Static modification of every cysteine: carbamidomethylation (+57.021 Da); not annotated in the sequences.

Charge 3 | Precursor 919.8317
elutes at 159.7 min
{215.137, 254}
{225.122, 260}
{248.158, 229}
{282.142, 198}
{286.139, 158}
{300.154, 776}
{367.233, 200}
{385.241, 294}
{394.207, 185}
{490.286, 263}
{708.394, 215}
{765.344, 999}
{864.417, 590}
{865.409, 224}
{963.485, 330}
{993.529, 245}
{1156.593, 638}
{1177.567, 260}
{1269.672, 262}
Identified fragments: y2 at 248.158; y4 at 490.286; y6 at 708.394; y9 at 993.529; y10 at 1156.593; y11 at 1269.672; b3 at 300.154; b12 at 1177.567; b2-H2O at 225.122; b3-H2O at 282.142; a2 at 215.137; internal-DAV at 286.139; internal-PPAQ at 394.207
Match: ELGLPPAQADNAVVLLYDAVFAEITK
Conf.: 90%
PTMs: none
Calculated monoisotopic mass: 2756.4636 Da
Mass error: +3.5 ppm
Intensity explained: 60%
Backbone bonds with an ion: 8 of 25
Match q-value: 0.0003
Source protein: EF-hand domain-containing protein (LOC100800787, I1NC93)
Position in protein: 264-289
Neutral mass: 2756.473 Da
Order taken from the database: E1-G3, L4-A12, V13-L15, D18-V20, F21-A22, E23-I24, T25-K26

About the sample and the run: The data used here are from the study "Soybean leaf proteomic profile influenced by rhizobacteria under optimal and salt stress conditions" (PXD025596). Derived from Glycine max. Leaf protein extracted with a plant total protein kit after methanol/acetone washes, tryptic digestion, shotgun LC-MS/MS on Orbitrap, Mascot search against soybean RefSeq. The digesting enzyme was trypsin. For these measurements the instrument was Q Exactive HF.